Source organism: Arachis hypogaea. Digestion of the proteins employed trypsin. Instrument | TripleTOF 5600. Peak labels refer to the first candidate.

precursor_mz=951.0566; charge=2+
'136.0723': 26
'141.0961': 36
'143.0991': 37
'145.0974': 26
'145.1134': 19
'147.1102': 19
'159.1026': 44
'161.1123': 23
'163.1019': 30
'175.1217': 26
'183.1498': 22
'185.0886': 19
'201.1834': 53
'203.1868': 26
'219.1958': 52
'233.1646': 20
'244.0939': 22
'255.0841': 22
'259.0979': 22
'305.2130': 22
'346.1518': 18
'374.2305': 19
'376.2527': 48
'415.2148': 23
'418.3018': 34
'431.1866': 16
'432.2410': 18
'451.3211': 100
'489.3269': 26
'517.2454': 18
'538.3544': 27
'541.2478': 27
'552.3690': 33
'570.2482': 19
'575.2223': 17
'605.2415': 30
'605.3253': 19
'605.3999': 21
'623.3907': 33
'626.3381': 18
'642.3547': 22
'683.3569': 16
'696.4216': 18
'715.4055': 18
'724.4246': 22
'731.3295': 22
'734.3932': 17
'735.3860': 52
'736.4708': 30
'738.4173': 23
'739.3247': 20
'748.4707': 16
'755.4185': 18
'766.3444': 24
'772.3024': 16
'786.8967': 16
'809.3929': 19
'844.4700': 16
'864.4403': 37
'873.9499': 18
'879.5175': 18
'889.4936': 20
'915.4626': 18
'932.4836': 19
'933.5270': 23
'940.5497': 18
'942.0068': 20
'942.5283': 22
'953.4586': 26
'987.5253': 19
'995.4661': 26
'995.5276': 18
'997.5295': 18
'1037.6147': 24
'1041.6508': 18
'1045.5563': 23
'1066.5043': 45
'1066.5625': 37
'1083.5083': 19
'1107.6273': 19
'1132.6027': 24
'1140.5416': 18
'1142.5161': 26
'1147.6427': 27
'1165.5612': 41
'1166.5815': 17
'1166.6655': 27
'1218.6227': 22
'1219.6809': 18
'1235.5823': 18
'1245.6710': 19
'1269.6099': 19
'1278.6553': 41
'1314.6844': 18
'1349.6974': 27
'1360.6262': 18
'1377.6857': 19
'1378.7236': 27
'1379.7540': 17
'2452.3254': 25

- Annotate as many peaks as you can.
  y1 at 451.3211; b4 at 735.3860; b1 at 376.2527; b7 at 1066.5043; b9 at 1278.6553; b8 at 1165.5612; b5 at 864.4403; y3 at 623.3907; y2 at 552.3690; y4 at 736.4708; b10 at 1349.6974; y8 at 1166.6655; b6 at 995.4661; b2 at 489.3269; y7 at 1037.6147; parent-NH3++ at 942.5283; y3-H2O at 605.3999; parent-H2O++ at 942.0068

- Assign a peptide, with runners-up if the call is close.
  [iTRAQ8plex]-ALMDEMAVIATK[iTRAQ8plex] - firm

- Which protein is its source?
  phosphoenolpyruvate carboxylase (PEPC3, C9W979), residues 710 to 721; number of other genes with the same peptide: 2.

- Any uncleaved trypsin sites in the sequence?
  Count: 0.

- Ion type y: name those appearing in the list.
  y1, y2, y3, y4, y7 and y8.